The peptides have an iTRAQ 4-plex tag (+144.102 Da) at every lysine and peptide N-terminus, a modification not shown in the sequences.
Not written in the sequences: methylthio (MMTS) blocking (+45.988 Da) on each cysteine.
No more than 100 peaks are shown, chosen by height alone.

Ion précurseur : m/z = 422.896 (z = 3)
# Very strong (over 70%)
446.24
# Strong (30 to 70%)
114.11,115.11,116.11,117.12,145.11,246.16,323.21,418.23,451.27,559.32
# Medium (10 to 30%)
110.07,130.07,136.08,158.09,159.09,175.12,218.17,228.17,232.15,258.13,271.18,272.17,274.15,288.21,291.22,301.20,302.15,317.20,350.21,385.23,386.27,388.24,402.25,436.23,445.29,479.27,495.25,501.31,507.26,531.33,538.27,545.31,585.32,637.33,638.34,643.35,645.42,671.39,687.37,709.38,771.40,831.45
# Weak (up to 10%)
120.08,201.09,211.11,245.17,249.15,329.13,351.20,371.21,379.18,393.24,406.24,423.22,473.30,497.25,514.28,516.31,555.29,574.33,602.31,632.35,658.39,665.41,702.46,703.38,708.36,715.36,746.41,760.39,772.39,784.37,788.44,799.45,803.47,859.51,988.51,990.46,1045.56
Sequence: TAEIAGEYLR (0.99)
PTMs: only the fixed ones | Explained intensity: 35% | Bonds covered: 7 of 9 | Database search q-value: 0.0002 | Order taken from the database: T1-A2, Y8-L9
Peak assignments: 175.12 (y1 +R), 451.27 (y3 +YL), 637.33 (y5 +GE), 708.36 (y6 +A), 317.20 (b2 +TA), 446.24 (b3 +E), 559.32 (b4 +I), 687.37 (b6 +AG), 158.09 (y1-NH3), 271.18 (y2-NH3), 531.33 (a4), 136.08 (immonium Y), 114.11 (tag reporter), 115.11 (tag reporter), 116.11 (tag reporter), 117.12 (tag reporter)

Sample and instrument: Sample organism: Acidithiobacillus ferrooxidans ATCC 53993. Sample details: strain: ATCC 53993; material: cells; itraq mix: control (114), adapted to 100 mM CdSO4 (115), 60 min shock in 75 mM CdSO4 (116). Digestion of the proteins employed trypsin. Source instrument: TripleTOF 5600.